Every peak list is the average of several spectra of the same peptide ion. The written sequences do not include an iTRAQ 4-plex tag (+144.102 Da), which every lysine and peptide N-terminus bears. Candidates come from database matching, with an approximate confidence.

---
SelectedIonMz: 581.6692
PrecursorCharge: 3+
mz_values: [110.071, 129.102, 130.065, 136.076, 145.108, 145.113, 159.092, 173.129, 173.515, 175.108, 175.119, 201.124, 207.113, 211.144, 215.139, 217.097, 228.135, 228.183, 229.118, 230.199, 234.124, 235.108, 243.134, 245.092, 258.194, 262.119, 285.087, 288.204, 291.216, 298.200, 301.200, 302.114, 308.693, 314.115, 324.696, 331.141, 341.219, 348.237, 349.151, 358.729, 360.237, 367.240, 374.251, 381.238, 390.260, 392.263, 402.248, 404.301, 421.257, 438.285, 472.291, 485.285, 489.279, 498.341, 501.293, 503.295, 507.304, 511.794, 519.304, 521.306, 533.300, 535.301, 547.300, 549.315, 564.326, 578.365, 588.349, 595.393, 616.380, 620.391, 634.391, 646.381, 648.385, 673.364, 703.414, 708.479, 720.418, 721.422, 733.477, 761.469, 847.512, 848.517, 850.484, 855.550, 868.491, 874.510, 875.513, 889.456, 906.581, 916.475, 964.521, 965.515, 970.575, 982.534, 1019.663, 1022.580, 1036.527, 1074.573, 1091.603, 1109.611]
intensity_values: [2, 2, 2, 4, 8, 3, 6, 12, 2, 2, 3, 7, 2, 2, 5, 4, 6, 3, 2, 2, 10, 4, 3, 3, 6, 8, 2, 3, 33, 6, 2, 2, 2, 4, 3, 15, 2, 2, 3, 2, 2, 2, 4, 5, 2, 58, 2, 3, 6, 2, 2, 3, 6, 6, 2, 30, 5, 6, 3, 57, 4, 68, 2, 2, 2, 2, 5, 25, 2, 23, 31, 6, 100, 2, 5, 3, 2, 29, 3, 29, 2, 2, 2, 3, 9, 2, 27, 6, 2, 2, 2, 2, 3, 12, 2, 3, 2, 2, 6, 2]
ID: LYNLINFSIETK (prob. 0.99)
Modifications: only the fixed ones; Formula: C76[13C]6H131N17[15N]2O22; Share of listed intensity explained: 78%; Cleavages seen: 11 of 11; Stretches of unproven order: none
Annotated peaks:
immonium Y: 136.076
intact tag: 145.108
internal SI-CO: 173.129
internal SI: 201.124
internal FS-CO: 207.113
internal IE-CO: 215.139
internal FS-H2O: 217.097
internal NL: 228.135
a1: 230.199
internal NF-CO: 234.124
internal FS: 235.108
internal IE: 243.134
b1: 258.194
internal NF: 262.119
y1: 291.216
y4-H2O^2: 308.693
internal NFS-H2O: 331.141
internal NLI: 341.219
internal NFS: 349.151
y2-H2O: 374.251
y2: 392.263
b2: 421.257
y3-H2O: 503.295
a3: 507.304
y3: 521.306
b3: 535.301
y4-H2O: 616.380
a4: 620.391
y4: 634.391
b4: 648.385
y5-H2O: 703.414
y5: 721.422
a5: 733.477
b5: 761.469
a6: 847.512
a6 iso1: 848.517
y6-H2O: 850.484
y6: 868.491
b6: 875.513
y7-H2O: 964.521
y7-NH3: 965.515
y7: 982.534
b7: 1022.580
b8-H2O: 1091.603
b8: 1109.611

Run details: Species of origin: Plasmodium falciparum. The fragments were produced by HCD.